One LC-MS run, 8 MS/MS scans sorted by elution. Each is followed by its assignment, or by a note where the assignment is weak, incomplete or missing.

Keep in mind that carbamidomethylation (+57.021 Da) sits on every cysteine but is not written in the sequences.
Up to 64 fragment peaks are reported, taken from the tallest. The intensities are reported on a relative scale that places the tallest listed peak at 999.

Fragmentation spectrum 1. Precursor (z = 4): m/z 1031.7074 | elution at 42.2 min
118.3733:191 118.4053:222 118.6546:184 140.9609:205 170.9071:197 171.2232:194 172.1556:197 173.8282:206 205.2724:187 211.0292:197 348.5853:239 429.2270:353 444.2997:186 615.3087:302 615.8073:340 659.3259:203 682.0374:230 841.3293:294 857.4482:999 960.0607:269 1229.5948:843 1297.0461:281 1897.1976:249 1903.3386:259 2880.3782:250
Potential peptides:
  GSSHTENQPMTN[Deamidated]GNGQHQQSDGVQASQSPSSTPENGVVSR selected as M+1 (25%)
  GSSHTENQPMTNGN[Deamidated]GQHQQSDGVQASQSPSSTPENGVVSR selected as M+1 (25%)
Peak labels under the best match: 857.4482: y8; 1229.5948: y12; 429.2270: y8++; 615.8073: y12++ 13C; 615.3087: y12++; 841.3293: b8

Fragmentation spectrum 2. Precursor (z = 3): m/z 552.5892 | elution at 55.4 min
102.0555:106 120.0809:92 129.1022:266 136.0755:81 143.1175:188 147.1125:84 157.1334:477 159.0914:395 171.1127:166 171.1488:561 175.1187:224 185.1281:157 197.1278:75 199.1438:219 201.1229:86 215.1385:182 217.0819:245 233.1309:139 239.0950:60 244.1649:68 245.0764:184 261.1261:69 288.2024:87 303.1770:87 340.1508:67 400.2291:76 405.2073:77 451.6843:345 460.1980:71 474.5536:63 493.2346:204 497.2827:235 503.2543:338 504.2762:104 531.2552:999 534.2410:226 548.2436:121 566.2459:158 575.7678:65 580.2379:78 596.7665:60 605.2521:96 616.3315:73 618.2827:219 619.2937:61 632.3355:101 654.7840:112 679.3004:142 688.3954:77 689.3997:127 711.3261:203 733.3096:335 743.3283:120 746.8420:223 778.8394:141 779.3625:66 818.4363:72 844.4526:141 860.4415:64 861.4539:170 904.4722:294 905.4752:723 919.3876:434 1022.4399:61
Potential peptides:
  DEIFKDVEGEGSSSR selected as M+1 (80%)
Peak labels: 217.0819: a2; 175.1187: y1; 493.2346: y5; 245.0764: b2; 679.3004: y7; 102.0555: E immonium; 605.2521: y6-NH3; 120.0809: F immonium; 340.1508: y7++; 575.7678: y11++; 1022.4399: y10

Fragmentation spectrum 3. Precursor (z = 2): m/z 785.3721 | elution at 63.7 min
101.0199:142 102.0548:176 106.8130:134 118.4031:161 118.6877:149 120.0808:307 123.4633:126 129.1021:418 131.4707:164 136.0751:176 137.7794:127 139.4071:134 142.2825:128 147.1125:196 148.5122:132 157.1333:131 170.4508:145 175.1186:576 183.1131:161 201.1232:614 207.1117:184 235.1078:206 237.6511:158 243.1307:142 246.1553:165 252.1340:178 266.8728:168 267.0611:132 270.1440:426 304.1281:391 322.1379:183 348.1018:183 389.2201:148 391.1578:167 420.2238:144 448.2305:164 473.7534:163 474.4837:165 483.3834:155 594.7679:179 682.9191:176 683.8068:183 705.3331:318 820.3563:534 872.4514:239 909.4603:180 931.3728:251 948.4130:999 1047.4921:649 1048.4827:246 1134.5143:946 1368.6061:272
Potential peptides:
  LSSFSVQDQECLR selected as M+1 (99%)
Peak labels: 948.4130: y7; 1134.5143: y9; 1047.4921: y8; 201.1232: b2; 175.1186: y1; 820.3563: y6; 270.1440: b3-H2O; 304.1281: internal SSF-H2O; 705.3331: y5; 120.0808: F immonium; 1368.6061: y11; 931.3728: y7-NH3; 235.1078: internal SF; 207.1117: internal SF-CO; 322.1379: internal SSF; 102.0548: E immonium; 448.2305: y3; 183.1131: b2-H2O

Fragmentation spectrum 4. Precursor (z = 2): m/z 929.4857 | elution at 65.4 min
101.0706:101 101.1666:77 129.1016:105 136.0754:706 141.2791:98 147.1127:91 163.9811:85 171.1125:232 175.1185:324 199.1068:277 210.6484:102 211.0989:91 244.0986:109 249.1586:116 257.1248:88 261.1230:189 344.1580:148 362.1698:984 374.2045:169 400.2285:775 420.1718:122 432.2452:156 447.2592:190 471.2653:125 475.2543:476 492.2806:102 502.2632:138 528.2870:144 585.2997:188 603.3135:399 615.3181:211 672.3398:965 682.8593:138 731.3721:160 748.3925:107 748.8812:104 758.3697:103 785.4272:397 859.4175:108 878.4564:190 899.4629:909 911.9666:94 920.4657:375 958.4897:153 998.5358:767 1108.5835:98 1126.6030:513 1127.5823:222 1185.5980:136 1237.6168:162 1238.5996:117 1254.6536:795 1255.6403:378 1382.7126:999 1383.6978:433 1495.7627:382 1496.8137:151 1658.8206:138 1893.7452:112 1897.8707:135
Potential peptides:
  TPYIQQQVNIGSGAPGAR selected as M+1 (99%)
Peak labels: 1382.7126: y14; 362.1698: b3; 672.3398: y8; 899.4629: y10; 1254.6536: y13; 400.2285: y4; 998.5358: y11; 136.0754: Y immonium; 1126.6030: y12; 475.2543: b4; 603.3135: b5; 785.4272: y9; 920.4657: parent-NH3++; 175.1185: y1; 199.1068: b2; 171.1125: a2; 615.3181: y7; 878.4564: y17++; 447.2592: a4; 261.1230: internal PY; 585.2997: b5-H2O; 374.2045: internal PYI; 1237.6168: y13-NH3; 731.3721: b6; 958.4897: b8; 344.1580: b3-H2O; 528.2870: y6; 502.2632: internal PYIQ; 682.8593: y14-H2O++; 471.2653: y5; 859.4175: b7; 748.3925: y15++; 101.0706: Q immonium; 1108.5835: y12-H2O; 257.1248: internal QQ

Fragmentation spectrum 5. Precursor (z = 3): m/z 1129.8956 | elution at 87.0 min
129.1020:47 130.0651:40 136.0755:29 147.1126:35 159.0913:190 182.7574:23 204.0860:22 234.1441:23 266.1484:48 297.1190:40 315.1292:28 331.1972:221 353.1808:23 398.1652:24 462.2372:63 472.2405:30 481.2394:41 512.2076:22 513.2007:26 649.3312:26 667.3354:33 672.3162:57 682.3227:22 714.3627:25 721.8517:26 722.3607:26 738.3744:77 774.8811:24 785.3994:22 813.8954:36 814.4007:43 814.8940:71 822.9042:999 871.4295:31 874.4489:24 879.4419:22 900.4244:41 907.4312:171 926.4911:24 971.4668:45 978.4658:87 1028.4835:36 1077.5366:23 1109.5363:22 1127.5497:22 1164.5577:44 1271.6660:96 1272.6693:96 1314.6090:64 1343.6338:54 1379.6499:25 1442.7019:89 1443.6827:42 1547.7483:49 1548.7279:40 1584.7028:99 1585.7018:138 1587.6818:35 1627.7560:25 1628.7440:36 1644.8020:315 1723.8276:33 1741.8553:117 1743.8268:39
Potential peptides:
  EKVDELADAGVTDVWLPPASQSVAPQGYMPSK selected as M+2 (99%)
Peak labels: 822.9042: y16++; 1644.8020: y16; 331.1972: y3; 159.0913: W immonium; 907.4312: y8; 1741.8553: b16; 1442.7019: b14; 978.4658: y9; 814.8940: b15++; 462.2372: y4; 672.3162: b13++; 1343.6338: b13; 1547.7483: y15; 266.1484: internal PPA; 129.1020: y1-H2O; 971.4668: b9; 1164.5577: y11; 814.4007: y16-NH3++; 481.2394: internal PPASQ; 900.4244: b8; 813.8954: y16-H2O++; 1028.4835: b10; 147.1126: y1; 1723.8276: b16-H2O; 871.4295: b16++; 472.2405: b4; 136.0755: Y immonium; 315.1292: internal ADAG; 721.8517: b14++; 1379.6499: y13; 1627.7560: y16-NH3; 714.3627: b6; 1077.5366: y10; 234.1441: y2; 353.1808: internal PPAS; 785.3994: b7; 1127.5497: b11; 682.3227: y6; 879.4419: y17++; 1109.5363: b11-H2O

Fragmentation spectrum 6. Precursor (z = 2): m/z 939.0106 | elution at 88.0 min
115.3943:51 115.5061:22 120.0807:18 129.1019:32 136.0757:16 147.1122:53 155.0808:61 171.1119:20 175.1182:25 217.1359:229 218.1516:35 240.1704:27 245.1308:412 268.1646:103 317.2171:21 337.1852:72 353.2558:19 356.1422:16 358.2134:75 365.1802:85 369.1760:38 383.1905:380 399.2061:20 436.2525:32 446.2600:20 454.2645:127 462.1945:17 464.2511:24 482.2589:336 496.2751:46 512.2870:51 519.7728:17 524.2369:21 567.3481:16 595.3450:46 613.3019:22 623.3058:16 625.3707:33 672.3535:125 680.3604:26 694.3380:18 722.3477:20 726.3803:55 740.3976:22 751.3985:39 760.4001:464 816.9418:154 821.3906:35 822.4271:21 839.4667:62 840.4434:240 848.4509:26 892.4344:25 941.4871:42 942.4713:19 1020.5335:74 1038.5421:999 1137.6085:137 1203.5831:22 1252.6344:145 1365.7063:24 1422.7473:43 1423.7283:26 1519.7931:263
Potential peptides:
  MILPGLDVPTPAPEEVAK (99%)
Peak labels: 1038.5421: y10; 760.4001: y15++; 245.1308: b2; 383.1905: internal PGLD; 482.2589: internal PGLDV; 1519.7931: y15; 840.4434: y8; 217.1359: a2; 816.9418: y16++; 1252.6344: y12; 1137.6085: y11; 672.3535: y6; 268.1646: internal LPG; 358.2134: b3; 1020.5335: y10-H2O; 839.4667: b8; 155.0808: internal PG; 147.1122: y1; 512.2870: b5; 1422.7473: y14; 941.4871: y9; 751.3985: y15-H2O++; 218.1516: y2; 625.3707: b6; 129.1019: y1-H2O; 464.2511: internal PTPAP; 740.3976: b7; 317.2171: y3; 822.4271: y8-H2O; 171.1119: internal GL; 446.2600: y4; 519.7728: y10++; 356.1422: internal PEE

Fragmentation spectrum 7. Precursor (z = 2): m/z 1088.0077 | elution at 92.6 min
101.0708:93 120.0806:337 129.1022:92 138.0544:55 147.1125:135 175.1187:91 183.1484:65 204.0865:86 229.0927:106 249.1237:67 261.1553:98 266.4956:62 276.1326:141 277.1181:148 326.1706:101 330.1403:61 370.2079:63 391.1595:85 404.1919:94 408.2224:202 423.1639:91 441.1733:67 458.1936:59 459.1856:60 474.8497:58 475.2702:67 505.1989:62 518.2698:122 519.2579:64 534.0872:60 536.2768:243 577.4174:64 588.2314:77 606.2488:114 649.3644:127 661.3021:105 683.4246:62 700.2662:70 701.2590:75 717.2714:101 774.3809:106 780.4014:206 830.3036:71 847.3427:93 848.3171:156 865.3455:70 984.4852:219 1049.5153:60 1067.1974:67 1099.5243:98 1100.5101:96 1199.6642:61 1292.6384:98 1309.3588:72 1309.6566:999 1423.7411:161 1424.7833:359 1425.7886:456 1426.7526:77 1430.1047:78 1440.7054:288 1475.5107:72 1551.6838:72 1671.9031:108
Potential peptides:
  FENNTQMPLDGFMIQFNK selected as M+1 (99%)
Peak labels: 1309.6566: y11; 120.0806: F immonium; 1440.7054: y12; 536.2768: y4; 984.4852: y8; 780.4014: y6; 408.2224: y3; 848.3171: b7-NH3; 277.1181: b2; 276.1326: internal QF; 147.1125: y1; 649.3644: y5; 518.2698: y4-H2O; 606.2488: b5; 229.0927: internal NN; 661.3021: internal PLDGFM; 717.2714: b6-NH3; 326.1706: internal PLD; 1099.5243: y9; 1292.6384: y11-NH3; 261.1553: y2; 101.0708: Q immonium; 847.3427: b7-H2O; 129.1022: y1-H2O; 391.1595: b3; 588.2314: b5-H2O; 865.3455: b7; 249.1237: a2; 519.2579: y4-NH3; 505.1989: b4; 330.1403: internal NNT

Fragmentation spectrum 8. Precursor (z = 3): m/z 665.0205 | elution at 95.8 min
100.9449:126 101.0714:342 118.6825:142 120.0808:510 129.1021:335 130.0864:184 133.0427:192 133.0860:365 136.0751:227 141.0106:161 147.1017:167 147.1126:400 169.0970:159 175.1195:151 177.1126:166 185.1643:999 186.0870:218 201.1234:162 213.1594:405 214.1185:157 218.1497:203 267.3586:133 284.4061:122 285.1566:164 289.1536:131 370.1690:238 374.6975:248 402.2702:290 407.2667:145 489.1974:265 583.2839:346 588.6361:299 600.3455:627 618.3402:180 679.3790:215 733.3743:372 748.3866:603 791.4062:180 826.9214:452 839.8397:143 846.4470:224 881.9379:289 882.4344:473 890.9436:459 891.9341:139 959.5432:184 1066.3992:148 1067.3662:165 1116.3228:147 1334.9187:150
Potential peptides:
  VIQAADDVISLIDTDALAK and a sodium ion in place of a proton (+21.982 Da), position not fixed by the fragments (90%)
Peak labels: 185.1643: a2; 600.3455: y6-H2O; 882.4344: y17-NH3++; 890.9436: y17++; 826.9214: y16++; 213.1594: b2; 147.1126: y1; 733.3743: y7; 101.0714: Q immonium; 129.1021: y1-H2O; 402.2702: y4; 881.9379: y17-H2O++; 846.4470: y8; 218.1497: y2; 959.5432: y9; 130.0864: y1-NH3; 791.4062: y15++; 618.3402: y6; 201.1234: y2-NH3

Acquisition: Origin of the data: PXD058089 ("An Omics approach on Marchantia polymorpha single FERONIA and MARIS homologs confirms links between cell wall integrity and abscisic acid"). The biological source of the sample is Marchantia polymorpha. Protease used: trypsin. MS/MS on Q Exactive Plus, fragmentation by HCD.